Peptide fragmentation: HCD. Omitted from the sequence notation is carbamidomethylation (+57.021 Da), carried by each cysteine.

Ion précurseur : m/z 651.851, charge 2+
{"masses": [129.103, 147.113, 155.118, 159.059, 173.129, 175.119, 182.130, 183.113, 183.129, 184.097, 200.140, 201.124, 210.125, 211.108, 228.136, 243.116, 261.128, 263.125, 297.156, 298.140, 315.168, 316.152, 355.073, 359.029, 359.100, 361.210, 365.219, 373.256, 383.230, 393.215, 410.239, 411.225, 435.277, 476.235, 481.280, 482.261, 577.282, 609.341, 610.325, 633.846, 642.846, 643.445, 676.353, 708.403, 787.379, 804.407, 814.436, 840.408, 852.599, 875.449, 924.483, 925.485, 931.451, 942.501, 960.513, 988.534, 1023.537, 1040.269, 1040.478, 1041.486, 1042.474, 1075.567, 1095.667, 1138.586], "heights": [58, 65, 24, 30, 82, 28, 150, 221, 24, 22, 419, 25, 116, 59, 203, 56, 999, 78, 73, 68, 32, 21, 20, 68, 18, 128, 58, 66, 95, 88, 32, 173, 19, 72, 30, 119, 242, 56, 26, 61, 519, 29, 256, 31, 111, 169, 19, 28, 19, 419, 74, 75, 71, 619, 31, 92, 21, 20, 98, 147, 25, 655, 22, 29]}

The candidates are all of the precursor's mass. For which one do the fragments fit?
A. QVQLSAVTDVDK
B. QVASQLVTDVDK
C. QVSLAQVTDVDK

Which one? C, QVSLAQVTDVDK.

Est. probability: 99%
Labelled peaks: 147.113 = y1, 361.210 = y3, 476.235 = y4, 577.282 = y5, 676.353 = y6, 804.407 = y7, 875.449 = y8, 988.534 = y9, 1075.567 = y10, 228.136 = b2, 315.168 = b3, 942.501 = b9, 129.103 = y1-18, 787.379 = y7-17, 210.125 = b2-18, 211.108 = b2-17, 297.156 = b3-18, 298.140 = b3-17, 410.239 = b4-18, 411.225 = b4-17, 481.280 = b5-18, 482.261 = b5-17, 609.341 = b6-18, 610.325 = b6-17, 708.403 = b7-18, 924.483 = b9-18, 1138.586 = b11-18, 200.140 = a2, 642.846 = precursor-18^2, 173.129 = int SL-28, 183.113 = int SL-18, 201.124 = int SL, 316.152 = int VTD, 925.485 = b9-18 M+1